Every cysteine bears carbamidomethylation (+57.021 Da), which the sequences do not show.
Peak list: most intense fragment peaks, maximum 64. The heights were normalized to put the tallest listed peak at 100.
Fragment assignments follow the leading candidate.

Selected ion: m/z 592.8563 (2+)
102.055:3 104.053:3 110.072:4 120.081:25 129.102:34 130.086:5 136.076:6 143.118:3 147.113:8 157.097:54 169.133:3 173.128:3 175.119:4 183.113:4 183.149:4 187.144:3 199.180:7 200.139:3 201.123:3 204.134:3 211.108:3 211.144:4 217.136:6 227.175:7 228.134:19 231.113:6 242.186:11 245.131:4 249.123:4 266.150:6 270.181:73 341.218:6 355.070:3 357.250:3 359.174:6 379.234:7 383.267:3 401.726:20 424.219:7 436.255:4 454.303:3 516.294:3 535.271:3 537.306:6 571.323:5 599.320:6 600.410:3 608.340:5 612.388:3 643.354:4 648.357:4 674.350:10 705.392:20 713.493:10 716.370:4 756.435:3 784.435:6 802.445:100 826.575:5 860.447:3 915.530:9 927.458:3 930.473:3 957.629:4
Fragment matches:
a(1)	129.102
y(1)-NH3	130.086
imm(Y)	136.076
y(1)	147.113
b(1)	157.097
int IP-CO	183.149
int II-CO	199.180
y(2)	204.134
int IP	211.144
int II	227.175
a(2)	242.186
int PPA	266.150
b(2)	270.181
int IPPA	379.234
b(3)	383.267
y(8) 2+	401.726
y(4)	424.219
int PPALG	436.255
y(5)	537.306
int PPALGY	599.320
y(6)	608.340
y(7)	705.392
y(8)	802.445
y(9)	915.530
Call: [Carbamyl]-LIIPPALGYGK, very high
Modifications: carbamylation on the N-terminus | Chemical formula: C57H93N13O14 | Monoisotopic mass: 1183.6965 Da | Error: +1.3 ppm | Intensity explained: 67% | Backbone bonds with an ion: 9 of 10 | Protein: Peptidyl-prolyl cis-trans isomerase FKBP14 (FKBP14, Q9NWM8) | Residues: 103-113 | Protein's organism: Homo sapiens | Measured neutral mass: 1183.698 Da

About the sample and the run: Sample source (organism): Homo sapiens. Sample conditions: material: cell line; strain: SNU119. Cleavage enzyme: trypsin. Note that fragmentation was by HCD.